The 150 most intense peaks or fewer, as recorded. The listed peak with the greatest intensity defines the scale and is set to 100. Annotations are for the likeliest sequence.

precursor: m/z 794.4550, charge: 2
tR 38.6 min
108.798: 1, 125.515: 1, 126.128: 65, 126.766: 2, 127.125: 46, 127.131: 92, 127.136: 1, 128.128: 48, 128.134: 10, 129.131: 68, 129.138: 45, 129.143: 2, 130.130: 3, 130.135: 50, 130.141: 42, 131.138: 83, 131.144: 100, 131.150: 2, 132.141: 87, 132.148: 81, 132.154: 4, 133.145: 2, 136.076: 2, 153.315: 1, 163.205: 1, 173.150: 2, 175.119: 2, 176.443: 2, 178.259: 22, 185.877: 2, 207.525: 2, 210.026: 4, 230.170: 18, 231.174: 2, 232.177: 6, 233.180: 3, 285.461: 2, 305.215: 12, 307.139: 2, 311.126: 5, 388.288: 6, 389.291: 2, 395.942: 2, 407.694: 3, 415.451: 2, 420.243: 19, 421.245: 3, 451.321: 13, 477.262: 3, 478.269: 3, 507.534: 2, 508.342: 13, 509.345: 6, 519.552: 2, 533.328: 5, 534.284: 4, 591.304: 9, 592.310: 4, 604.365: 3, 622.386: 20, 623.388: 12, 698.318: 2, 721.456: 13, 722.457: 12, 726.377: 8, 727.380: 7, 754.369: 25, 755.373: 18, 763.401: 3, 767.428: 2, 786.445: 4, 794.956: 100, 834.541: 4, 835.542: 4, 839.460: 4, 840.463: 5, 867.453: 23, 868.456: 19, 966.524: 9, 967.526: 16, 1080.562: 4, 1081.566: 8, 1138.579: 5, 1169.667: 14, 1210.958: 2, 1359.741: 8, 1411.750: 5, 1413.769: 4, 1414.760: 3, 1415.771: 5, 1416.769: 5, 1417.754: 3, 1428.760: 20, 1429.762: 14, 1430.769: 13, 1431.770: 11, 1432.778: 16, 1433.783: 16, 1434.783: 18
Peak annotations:
mz,ion
131.144,reporter
127.131,reporter
132.141,reporter
131.138,reporter
132.148,reporter
129.131,reporter
126.128,reporter
130.135,reporter
128.128,reporter
127.125,reporter
129.138,reporter
130.141,reporter
754.369,b5
867.453,b6
622.386,y3
420.243,b1
868.456,b6+i
755.373,b5+i
451.321,y1
508.342,y2
721.456,y4
305.215,whole tag
623.388,y3+i
128.134,reporter
591.304,b4
966.524,b7
726.377,a5
727.380,a5+i
509.345,y2+i
132.154,reporter
834.541,y5
835.542,y5+i
839.460,a6
592.310,b4+i
534.284,b3
1080.562,b8
477.262,b2
130.130,reporter
421.245,b1+i
133.145,reporter
131.150,reporter
136.076,Y immonium
129.143,reporter
127.136,reporter
Likeliest peptide: [TMTpro]-DGGGYIVNGK[TMTpro], 99%
Mods: a TMTpro tag on the N-terminus and a TMTpro tag on K10; Elemental formula: C58[13C]14H116N14[15N]4O21; Calculated monoisotopic mass: 1586.8914 Da; Error: +2.6 ppm; Share of listed intensity explained: 72%; Bond coverage: 9 of 9; From protein: Acyl-CoA dehydrogenase family member 11 (Acad11, Q80XL6); Protein's organism: Mus musculus; Measured neutral mass: 1586.895 Da; Order taken from the database: none

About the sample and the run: Source species: Mus musculus. Experimental condition: material: heart. The protease used was trypsin. Fragment spectra were generated by HCD and measured on Orbitrap Fusion Lumos.